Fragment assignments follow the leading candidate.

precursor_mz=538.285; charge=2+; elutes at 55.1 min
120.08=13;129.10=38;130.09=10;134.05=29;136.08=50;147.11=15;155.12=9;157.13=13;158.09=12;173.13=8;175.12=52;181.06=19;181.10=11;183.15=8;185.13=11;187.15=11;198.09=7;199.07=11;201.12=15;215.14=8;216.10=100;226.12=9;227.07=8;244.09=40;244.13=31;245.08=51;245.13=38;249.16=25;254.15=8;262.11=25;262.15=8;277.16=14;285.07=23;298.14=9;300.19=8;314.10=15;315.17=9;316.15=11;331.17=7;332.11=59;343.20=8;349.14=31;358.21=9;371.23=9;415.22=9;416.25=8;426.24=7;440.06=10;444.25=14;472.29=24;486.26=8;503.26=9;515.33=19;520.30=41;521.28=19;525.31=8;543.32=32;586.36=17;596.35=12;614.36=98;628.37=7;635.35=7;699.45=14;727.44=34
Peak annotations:
| m/z | ion |
|---|---|
| 134.05 | y(1) +D |
| 262.11 | y(2) +Q |
| 349.14 | y(3) +S |
| 244.13 | b(2) +KD |
| 444.25 | b(4) +SL |
| 543.32 | b(5) +V |
| 614.36 | b(6) +A |
| 727.44 | b(7) +I |
| 244.09 | y(2)-H2O |
| 245.08 | y(2)-NH3 |
| 332.11 | y(3)-NH3 |
| 226.12 | b(2)-H2O |
| 426.24 | b(4)-H2O |
| 525.31 | b(5)-H2O |
| 596.35 | b(6)-H2O |
| 416.25 | a(4) |
| 515.33 | a(5) |
| 699.45 | a(7) |
| 298.14 | int(DSL-H2O) |
| 300.19 | int(SLV) |
| 316.15 | int(DSL) |
| 371.23 | int(SLVA) |
| 415.22 | int(DSLV) |
First choice: KDSLVAISQD
Conf.: fairly confident
Next best: none close
Elemental formula: C45H78N12O18
Share of listed intensity explained: 44%
Peptide ends: one end was not made by the enzyme
Order taken from the database: K1-D2, S3-L4

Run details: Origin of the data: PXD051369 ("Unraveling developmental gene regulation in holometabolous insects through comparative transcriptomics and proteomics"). Taxon: Bombyx mori. Sample details: material: whole animal; time: egg, freshly laid (white); stage: egg. The enzyme used for digestion was trypsin. The mass spectrometer used was Orbitrap Exploris 480, with HCD as the fragmentation method.